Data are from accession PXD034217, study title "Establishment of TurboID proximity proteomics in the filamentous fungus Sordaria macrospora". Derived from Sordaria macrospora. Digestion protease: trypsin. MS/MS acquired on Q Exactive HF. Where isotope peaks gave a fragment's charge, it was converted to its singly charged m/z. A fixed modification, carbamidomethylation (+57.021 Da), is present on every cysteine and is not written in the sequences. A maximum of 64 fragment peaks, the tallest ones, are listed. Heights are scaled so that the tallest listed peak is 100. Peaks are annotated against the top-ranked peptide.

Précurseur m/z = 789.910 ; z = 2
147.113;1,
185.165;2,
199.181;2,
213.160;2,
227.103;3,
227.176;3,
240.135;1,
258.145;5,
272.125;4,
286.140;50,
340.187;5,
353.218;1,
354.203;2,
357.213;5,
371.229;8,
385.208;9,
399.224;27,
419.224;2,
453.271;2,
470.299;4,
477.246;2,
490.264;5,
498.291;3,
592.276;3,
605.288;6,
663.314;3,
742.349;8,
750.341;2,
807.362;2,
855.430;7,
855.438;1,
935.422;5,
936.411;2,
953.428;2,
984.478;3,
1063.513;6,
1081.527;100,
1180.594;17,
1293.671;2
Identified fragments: y1 +K at 147.113, y4 +SGQ at 419.224, y5 +A at 490.264, y6 +D at 605.288, y7 +H at 742.349, y8 +L at 855.430, y9 +E at 984.478, y10 +P at 1081.527, y11 +V at 1180.594, y12 +I at 1293.671, b3 +GDI at 286.140, b4 +I at 399.224, b5 +V at 498.291, y10-H2O at 1063.513, a3 at 258.145, a4 at 371.229, a5 at 470.299, int(IV-CO) at 185.165, int(II-CO) at 199.181, int(IV) at 213.160, int(PE) at 227.103, int(II) at 227.176, int(PEL) at 340.187, int(PELH) at 477.246, int(PELHD) at 592.276, int(PELHDA) at 663.314
Candidate sequences:
1. GDIIVPELHDASGQK, 0.99
Formula: C68H111N19O24 | Share of listed intensity explained: 88% | Cleavages seen: 10 of 14 | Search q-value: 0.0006 | Source protein: Pyruvate carboxylase (SMACR_05967, A0A8S8ZUM7) | Protein's organism: Sordaria macrospora | Order taken from the database: G1-I3, S12-Q14